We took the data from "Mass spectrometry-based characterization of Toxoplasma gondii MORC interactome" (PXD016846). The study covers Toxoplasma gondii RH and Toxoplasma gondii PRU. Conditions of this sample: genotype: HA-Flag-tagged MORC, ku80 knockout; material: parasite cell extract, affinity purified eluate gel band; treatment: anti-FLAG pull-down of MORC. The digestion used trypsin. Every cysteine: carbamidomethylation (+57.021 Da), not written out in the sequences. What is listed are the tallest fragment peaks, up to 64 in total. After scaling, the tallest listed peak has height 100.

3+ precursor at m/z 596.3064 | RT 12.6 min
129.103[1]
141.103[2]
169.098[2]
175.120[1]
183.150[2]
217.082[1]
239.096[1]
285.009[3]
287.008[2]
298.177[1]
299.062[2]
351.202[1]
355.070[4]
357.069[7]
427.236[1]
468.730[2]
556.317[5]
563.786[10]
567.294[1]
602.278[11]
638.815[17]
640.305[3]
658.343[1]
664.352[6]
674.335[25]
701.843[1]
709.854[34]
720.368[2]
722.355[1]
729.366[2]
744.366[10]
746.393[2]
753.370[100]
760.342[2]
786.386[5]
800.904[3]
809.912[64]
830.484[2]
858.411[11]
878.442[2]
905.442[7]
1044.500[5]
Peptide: APLSAASGASVEATGEGRR
Confidence: 0.90
Precursor mass error: +0.2 ppm | Bonds covered: 7 of 18 | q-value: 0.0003 | Source protein: WD domain, G-beta repeat-containing protein (BN1205_057850, B9QJ70)
Annotated peaks:
- 753.370: y16++
- 809.912: y17++
- 709.854: y15++
- 674.335: y14++
- 638.815: y13++
- 858.411: y8-NH3
- 744.366: y16-H2O++
- 1044.500: y10-NH3
- 800.904: y17-H2O++
- 169.098: b2
- 141.103: a2
- 729.366: y7-NH3
- 746.393: y7
- 175.120: y1
- 298.177: internal-PLS
- 351.202: b4-H2O